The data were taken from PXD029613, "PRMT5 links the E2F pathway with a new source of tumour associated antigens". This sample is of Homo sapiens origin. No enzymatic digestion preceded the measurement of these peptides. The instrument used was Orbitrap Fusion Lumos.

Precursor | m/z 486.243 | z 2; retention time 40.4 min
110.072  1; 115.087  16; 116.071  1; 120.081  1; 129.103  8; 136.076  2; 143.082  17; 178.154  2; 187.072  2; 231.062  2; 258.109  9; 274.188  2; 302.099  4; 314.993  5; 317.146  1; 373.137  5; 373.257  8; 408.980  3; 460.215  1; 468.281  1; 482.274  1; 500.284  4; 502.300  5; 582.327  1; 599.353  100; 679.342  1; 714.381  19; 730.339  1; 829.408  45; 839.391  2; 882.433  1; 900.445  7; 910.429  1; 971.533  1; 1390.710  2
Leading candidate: AADDPEVRV (0.99)
Chemical formula: C40H66N12O16; Calculated mass: 970.4720 Da; Intensity explained: 86%; Backbone bonds with an ion: 7 of 8; Protein: Ephrin-A1 (EFNA1, P20827); Protein positions: 167-175; Protein's organism: Homo sapiens; Neutral mass: 970.471 Da; Order taken from the database: R8-V9
Peak assignments:
ion	m/z
y2	274.188
y3	373.257
y4	502.300
y5	599.353
y6	714.381
y7	829.408
y8	900.445
b2	143.082
b3	258.109
b4	373.137
y5-NH3	582.327
y8-H2O	882.433
a2	115.087
internal AD	187.072
internal DD	231.062
internal ADD	302.099
internal PEVR	482.274